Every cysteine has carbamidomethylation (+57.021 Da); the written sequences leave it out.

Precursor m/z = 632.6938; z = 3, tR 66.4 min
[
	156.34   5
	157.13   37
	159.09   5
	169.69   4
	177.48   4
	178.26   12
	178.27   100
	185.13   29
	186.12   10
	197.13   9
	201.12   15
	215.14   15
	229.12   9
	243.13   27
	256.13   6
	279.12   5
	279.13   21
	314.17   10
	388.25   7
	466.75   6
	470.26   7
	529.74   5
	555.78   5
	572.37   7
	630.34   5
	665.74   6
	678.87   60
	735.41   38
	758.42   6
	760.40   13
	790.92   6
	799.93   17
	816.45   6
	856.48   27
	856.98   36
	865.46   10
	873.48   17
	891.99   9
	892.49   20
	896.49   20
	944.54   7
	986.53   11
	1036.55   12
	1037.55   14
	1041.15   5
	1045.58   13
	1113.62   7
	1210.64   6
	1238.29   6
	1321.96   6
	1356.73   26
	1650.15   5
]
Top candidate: LALELPDVTKEDLALQK, probability 0.99
Mods: none; Elemental formula: C85H146N20O28; Theoretical neutral mass: 1895.0615 Da; Error: -1.0 ppm; Matched intensity: 47%; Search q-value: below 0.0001; Neutral mass: 1895.060 Da
Explained peaks: 388.25 -> y3 +LQK; 572.37 -> y5 +LA; 816.45 -> y7 +ED; 944.54 -> y8 +K; 1045.58 -> y9 +T; 630.34 -> y11++ +DV; 1356.73 -> y12 +P; 678.87 -> y12++; 735.41 -> y13++ +L; 799.93 -> y14++ +E; 856.48 -> y15++ +L; 891.99 -> y16++ +A; 185.13 -> b2 +LA; 790.92 -> y14-H2O++; 157.13 -> a2; 314.17 -> int ALE; 856.98 -> y15++ iso1; 892.49 -> y16++ iso1

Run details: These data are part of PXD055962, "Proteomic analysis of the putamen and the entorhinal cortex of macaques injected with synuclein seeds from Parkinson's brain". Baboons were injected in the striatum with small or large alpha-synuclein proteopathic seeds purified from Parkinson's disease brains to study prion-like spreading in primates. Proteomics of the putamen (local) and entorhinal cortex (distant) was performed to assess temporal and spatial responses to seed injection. Sample details: organism: Papio (baboon). Digestion of the proteins employed trypsin. These are HCD spectra acquired on Orbitrap Fusion Lumos.